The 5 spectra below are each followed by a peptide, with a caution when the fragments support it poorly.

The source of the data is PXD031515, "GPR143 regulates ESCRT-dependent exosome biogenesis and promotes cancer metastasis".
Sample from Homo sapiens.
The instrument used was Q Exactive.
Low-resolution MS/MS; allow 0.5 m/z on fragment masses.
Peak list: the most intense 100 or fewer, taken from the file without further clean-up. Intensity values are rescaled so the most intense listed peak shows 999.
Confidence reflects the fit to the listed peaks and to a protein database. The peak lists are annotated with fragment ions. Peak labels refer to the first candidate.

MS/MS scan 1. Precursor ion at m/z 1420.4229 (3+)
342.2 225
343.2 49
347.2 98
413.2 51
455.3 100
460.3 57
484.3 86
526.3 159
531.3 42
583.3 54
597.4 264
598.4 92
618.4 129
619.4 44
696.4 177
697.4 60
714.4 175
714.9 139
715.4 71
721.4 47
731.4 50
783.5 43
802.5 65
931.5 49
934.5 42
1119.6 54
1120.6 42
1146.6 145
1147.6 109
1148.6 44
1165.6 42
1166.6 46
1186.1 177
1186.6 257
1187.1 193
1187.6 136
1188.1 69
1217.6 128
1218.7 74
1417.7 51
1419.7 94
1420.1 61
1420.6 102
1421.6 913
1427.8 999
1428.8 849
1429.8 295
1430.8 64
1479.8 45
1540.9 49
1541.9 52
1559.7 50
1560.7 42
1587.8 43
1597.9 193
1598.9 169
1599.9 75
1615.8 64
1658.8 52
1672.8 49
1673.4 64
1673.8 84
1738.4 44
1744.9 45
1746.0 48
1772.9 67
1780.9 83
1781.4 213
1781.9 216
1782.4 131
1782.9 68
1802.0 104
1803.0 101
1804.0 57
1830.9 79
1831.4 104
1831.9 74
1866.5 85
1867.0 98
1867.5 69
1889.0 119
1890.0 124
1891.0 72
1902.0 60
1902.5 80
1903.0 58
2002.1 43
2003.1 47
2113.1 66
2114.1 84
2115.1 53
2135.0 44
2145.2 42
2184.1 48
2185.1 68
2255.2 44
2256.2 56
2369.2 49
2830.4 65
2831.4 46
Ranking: unassigned

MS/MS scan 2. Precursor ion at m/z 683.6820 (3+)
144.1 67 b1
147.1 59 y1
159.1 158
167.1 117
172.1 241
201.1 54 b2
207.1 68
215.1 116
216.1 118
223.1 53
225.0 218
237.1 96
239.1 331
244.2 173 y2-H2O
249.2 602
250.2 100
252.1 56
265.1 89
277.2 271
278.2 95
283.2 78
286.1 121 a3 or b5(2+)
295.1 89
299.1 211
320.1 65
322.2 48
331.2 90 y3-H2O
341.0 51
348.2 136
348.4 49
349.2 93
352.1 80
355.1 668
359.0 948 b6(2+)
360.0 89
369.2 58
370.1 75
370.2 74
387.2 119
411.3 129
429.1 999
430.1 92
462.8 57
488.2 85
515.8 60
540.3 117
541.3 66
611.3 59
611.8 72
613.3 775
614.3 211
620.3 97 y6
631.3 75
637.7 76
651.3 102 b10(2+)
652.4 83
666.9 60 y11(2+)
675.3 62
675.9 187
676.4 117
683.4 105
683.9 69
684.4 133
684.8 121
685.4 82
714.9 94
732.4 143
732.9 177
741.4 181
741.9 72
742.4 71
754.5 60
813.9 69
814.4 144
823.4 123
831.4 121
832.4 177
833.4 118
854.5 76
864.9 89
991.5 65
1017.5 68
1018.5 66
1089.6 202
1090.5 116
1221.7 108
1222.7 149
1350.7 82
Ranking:
1. [Acetyl]-TGLKKFLEY[Phospho]VQLGTSDK	55%
2. [Acetyl]-TGLKKFLEYVQLGT[Phospho]SDK	30%
3. [Acetyl]-TGLKKFLEYVQLGTS[Phospho]DK	10%
Positional isomers that this scan does not fully resolve.
Protein: SH3 and multiple ankyrin repeat domains protein 1 (SHANK1, Q9Y566); Organism: Homo sapiens

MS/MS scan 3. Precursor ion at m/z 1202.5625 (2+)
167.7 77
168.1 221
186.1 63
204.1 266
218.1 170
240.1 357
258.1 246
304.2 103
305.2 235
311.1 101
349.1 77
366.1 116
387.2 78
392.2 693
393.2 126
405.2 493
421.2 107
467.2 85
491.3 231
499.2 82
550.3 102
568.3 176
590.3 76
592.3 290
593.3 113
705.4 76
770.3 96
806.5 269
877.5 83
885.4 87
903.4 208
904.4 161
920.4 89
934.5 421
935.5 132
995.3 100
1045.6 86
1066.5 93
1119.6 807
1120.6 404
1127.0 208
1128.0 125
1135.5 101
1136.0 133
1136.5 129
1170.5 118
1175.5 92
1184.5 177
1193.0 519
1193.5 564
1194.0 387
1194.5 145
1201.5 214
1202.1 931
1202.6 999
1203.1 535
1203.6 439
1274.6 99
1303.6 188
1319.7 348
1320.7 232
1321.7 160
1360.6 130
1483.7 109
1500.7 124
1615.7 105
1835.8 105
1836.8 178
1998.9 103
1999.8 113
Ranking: no peptide assigned

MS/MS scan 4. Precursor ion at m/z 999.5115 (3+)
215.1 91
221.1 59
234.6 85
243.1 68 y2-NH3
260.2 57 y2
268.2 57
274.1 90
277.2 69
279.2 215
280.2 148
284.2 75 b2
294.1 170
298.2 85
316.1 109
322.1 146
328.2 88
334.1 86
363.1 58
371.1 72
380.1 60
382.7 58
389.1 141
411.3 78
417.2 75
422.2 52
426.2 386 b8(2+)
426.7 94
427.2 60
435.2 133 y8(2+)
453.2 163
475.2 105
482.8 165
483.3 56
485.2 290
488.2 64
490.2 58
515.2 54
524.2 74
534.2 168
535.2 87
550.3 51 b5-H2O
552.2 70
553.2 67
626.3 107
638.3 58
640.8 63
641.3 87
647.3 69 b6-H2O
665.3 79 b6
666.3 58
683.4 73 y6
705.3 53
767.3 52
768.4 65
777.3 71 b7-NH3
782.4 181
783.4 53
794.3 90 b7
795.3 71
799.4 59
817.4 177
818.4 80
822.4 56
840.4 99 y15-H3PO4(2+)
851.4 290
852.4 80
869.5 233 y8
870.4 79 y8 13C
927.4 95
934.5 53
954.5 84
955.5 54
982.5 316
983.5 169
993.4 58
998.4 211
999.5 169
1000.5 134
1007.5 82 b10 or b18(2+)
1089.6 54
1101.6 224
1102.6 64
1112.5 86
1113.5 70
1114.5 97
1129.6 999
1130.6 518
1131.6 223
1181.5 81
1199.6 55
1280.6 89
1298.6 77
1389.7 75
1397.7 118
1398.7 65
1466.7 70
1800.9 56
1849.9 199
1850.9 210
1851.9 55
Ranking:
1. [Acetyl]-QIVKGPEGVGIVPDQC[Carbamidomethyl]T[Phospho]INEGPVLNLK	99%
Modifications: acetylation on the N-terminus, carbamidomethylation on C16 and phosphorylation on T17; Molecular formula: C128H215N34O44PS; Share of listed intensity explained: 14%; Order not shown by the fragments: Q1-I2, V3-P6, V9-N19, E20-G21, P22-N25, L26-K27

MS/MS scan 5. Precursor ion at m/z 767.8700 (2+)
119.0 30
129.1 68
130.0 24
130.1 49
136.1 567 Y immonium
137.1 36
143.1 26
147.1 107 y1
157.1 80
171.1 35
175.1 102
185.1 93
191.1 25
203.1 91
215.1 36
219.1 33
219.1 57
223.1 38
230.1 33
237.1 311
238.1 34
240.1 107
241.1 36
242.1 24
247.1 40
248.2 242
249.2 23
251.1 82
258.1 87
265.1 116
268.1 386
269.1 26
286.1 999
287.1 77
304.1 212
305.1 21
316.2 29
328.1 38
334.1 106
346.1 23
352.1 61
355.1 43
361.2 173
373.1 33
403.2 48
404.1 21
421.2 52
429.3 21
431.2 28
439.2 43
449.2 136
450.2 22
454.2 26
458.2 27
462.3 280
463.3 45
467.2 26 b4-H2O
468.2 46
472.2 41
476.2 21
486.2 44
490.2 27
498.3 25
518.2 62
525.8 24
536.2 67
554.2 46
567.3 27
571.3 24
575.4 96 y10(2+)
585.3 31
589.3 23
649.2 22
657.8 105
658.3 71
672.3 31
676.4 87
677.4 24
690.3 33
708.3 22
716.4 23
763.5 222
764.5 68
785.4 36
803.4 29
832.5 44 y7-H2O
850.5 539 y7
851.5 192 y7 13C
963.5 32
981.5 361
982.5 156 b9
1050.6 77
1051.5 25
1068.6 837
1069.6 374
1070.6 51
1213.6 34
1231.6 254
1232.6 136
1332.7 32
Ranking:
1. M[Oxidation]GT[Phospho]VLSLSPSYRK	40%
2. ITHSPTVSQVT[Phospho]ER	5%
3. something unlisted	55%